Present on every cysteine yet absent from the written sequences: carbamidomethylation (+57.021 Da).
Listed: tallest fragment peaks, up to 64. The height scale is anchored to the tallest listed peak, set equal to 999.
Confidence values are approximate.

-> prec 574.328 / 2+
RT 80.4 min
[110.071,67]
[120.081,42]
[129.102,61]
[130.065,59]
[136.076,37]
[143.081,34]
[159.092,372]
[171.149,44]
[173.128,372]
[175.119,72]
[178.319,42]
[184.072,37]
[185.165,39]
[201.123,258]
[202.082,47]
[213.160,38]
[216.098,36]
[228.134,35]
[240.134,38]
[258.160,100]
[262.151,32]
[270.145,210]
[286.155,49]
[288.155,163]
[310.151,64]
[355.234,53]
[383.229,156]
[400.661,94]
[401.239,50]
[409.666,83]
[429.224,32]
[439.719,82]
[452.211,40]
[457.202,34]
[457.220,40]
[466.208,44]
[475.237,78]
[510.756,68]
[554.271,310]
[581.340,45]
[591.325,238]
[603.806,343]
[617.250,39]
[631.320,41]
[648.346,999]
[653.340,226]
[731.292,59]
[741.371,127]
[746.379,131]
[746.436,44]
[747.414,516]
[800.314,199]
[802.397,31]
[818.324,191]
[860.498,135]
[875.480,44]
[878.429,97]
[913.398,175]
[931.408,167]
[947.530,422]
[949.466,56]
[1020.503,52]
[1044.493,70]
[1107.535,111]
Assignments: {"y1": 175.119, "y5": 591.325, "y6": 648.346, "y7": 747.414, "y8": 860.498, "y9": 947.530, "b2": 201.123, "b3": 288.155, "b4": 401.239, "y6-NH3": 631.320, "b3-H2O": 270.145, "b4-H2O": 383.229, "a2": 173.128, "int LV-CO": 185.165, "int LV": 213.160, "imm. F": 120.081}
Proposed sequence: SLSLVGPTFAR (almost certain)
Molecular formula: C52H86N14O15
Monoisotopic mass: 1146.6397 Da
Intensity explained: 46%
Neutral mass: 1146.641 Da
Stretches of unproven order: S1-L2, P7-A10

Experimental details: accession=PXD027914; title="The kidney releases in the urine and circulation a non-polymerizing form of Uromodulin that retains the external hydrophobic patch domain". The sample: organism: Homo sapiens; method: Orbitrap Fusion Lumos, trypsin digest, EThcD. The protease used was trypsin. Precursors were fragmented using HCD.